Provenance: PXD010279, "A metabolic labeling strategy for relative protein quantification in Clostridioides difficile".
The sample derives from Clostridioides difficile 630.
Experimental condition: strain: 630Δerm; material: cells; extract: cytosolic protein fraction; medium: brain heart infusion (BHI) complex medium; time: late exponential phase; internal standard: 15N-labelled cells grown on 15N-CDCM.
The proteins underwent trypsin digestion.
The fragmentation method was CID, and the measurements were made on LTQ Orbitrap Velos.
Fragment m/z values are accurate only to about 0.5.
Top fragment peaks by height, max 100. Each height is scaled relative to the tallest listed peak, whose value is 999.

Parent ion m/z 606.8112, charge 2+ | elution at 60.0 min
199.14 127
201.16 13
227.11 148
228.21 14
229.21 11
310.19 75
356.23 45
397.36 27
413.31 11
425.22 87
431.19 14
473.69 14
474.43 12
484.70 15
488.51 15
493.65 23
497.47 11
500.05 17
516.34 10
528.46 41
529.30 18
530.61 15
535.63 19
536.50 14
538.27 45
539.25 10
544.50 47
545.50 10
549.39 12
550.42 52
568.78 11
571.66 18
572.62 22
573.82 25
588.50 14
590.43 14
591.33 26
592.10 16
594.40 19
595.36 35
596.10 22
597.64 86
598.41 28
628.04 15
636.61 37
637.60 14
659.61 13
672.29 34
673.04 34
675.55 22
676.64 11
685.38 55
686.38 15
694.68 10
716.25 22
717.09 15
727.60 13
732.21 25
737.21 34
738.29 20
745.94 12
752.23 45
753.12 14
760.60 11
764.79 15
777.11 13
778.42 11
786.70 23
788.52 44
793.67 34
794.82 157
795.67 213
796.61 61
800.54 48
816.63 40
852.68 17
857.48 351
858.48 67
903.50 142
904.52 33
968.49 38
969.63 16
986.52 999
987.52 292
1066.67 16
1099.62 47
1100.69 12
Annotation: a2+ (199.14); b2+ (227.11); y2+ (310.19); b3+ (356.23); y3+ (425.22); b5+ (528.46); b5+ isotope (529.30); y4+ (538.27); y4+ isotope (539.25); y9++ (550.42); p-H2O++ (597.64); y5+ (685.38); y5+ isotope (686.38); b7+ (788.52); y6+ (800.54); y7+ (857.48); y7+ isotope (858.48); b8+ (903.50); b8+ isotope (904.52); y8-H2O+ (968.49); y8-H2O+ isotope (969.63); y8+ (986.52); y8+ isotope (987.52); y9+ (1099.62); y9+ isotope (1100.69)
Proposed peptide: LLEGDFIDYK
Conf.: confident
Theoretical neutral mass: 1211.6074 Da | Share of listed intensity explained: 65% | Cleavages seen: 8 of 9 | Protein: Beta sliding clamp (dnaN, Q18C88) | Residues whose order the peaks leave open: Y9-K10